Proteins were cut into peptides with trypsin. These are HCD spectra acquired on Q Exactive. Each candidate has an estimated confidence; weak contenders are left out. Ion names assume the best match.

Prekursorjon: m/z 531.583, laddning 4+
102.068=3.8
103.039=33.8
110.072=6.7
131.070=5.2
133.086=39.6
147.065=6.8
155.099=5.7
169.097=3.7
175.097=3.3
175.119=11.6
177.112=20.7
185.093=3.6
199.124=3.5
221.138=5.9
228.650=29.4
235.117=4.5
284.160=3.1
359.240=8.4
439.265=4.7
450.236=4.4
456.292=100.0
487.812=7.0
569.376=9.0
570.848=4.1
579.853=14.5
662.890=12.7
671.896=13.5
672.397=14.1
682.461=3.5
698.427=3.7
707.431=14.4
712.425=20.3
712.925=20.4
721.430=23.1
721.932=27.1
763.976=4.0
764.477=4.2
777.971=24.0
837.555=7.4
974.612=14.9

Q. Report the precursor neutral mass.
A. The neutral mass is 2122.303 Da, from (m/z − 1.00728) × 4.

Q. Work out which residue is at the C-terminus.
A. Arginine, written R.

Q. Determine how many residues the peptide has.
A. Its length is 19 residues.

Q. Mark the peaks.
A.
  175.12 y1
  359.24 y3
  456.29 y4
  228.65 y4²⁺
  569.38 y5
  682.46 y6
  837.56 b7
  974.61 b8
  487.81 b8²⁺
  579.85 b10²⁺
  671.90 b12²⁺
  721.43 b13²⁺
  777.97 b14²⁺
  439.27 y4-NH3
  570.85 b10-H2O²⁺
  662.89 b12-H2O²⁺
  712.43 b13-H2O²⁺
  169.10 int. PA
  185.09 int. PS
  235.12 int. HP
  284.16 int. PSV
  110.07 immonium H
  672.40 b12²⁺ isotope
  712.93 b13-H2O²⁺ isotope
  721.93 b13²⁺ isotope

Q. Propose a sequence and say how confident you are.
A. RLVELLLHPSPSVLIPALR
Probability: 99%